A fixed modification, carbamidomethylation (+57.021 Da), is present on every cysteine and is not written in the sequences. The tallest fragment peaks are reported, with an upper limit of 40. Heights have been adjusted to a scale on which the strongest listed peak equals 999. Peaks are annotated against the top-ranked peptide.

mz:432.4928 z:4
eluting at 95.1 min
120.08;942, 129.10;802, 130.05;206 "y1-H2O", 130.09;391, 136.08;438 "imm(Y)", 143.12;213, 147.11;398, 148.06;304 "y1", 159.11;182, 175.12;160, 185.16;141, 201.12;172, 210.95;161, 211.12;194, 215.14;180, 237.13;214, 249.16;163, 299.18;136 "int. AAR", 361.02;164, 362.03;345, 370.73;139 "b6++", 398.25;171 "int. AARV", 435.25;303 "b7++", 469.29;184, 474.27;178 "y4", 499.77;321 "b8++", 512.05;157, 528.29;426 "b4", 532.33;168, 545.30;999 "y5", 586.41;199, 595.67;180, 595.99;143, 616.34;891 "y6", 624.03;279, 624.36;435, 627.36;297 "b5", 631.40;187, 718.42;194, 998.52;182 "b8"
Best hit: KYVHVLEELAARVAE - 99%
Modifications: none | Chemical formula: C78H127N21O23 | Monoisotopic mass: 1725.9414 Da | Error: +0.4 ppm | Share of listed intensity explained: 42% | Cleavages seen: 9 of 14 | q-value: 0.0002 | Residues whose order the peaks leave open: K1-H4, R12-A14

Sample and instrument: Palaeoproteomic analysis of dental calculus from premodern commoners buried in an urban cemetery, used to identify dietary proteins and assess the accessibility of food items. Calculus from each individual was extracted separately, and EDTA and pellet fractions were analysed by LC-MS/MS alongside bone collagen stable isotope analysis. The sample: organism: Homo sapiens; material: dental calculus (archaeological). Digestion: trypsin. MS2 spectra: HCD, acquired on Q Exactive Plus.